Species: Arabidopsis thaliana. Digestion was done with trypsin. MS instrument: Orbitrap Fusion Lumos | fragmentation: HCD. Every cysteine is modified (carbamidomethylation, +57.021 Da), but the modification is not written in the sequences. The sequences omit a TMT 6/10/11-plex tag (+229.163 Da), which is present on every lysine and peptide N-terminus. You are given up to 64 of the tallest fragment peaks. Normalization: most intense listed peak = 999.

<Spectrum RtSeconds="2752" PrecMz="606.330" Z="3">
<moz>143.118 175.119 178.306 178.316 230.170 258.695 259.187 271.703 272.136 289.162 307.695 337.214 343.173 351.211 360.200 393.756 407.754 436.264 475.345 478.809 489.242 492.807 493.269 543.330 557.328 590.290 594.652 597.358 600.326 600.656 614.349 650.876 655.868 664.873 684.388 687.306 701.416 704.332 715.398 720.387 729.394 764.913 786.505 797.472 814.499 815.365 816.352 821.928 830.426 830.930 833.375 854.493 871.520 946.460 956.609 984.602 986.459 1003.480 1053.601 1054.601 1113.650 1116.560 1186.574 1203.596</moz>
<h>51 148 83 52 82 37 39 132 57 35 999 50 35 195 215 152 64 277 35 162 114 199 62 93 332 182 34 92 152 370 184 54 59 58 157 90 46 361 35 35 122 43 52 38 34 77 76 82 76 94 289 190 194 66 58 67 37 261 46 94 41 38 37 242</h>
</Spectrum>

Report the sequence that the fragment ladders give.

A precursor at m/z 606.330 with charge 3+ means a neutral mass of 1815.968 Da.

For the y series, read from the C-terminus and start from water plus a proton (19.018):
y1 175.119: +156.101 = R
y2 289.162: +114.043 = N
y3 360.200: +71.038 = A
y4 489.242: +129.042 = E
y5 590.290: +101.048 = T
y6 704.332: +114.042 = N
y7 833.375: +129.043 = E
y8 946.460: +113.085 = L/I
y9 1003.480: +57.020 = G
y10 1116.560: +113.080 = L/I
y11 1203.596: +87.036 = S
Difference between MH+ and the last y ion: 613.38 = an unassigned stretch

b ladder as read from the N-terminus, with a proton (1.007) as the base:
b ion 701.416: +700.409 = an unassigned stretch
b ion 814.499: +113.083 = L/I
b ion 871.520: +57.021 = G
b ion 984.602: +113.082 = L/I
b ion 1113.650: +129.048 = E

Combined: <613.38>SLGLENTEANR. These steps give only the mass of each gap. L stands for leucine or isoleucine, which have the same mass.

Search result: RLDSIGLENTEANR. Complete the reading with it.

(+229.16)-RLD weighs 613.375, for the gap of 613.38.
The whole peptide comes to 1815.964 Da, against 1815.968 measured.

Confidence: confident
Peak assignments: 175.119: y1, 289.162: y2, 360.200: y3, 489.242: y4, 590.290: y5, 704.332: y6, 833.375: y7, 946.460: y8, 1003.480: y9, 1116.560: y10, 1203.596: y11, 307.695: b3(2+), 701.416: b4, 351.211: b4(2+), 814.499: b5, 407.754: b5(2+), 871.520: b6, 436.264: b6(2+), 984.602: b7, 492.807: b7(2+), 1113.650: b8, 557.328: b8(2+), 614.349: b9(2+), 664.873: b10(2+), 729.394: b11(2+), 764.913: b12(2+), 821.928: b13(2+), 272.136: y2-NH3, 343.173: y3-NH3, 687.306: y6-NH3, 815.365: y7-H2O, 816.352: y7-NH3, 986.459: y9-NH3, 1186.574: y11-NH3, 597.358: b3-NH3, 684.388: b4-NH3, 797.472: b5-NH3, 854.493: b6-NH3, 655.868: b10-H2O(2+), 720.387: b11-H2O(2+), 786.505: a5, 956.609: a7, 600.326: precursor-H2O(3+), 600.656: precursor-NH3(3+), 230.170: tag ion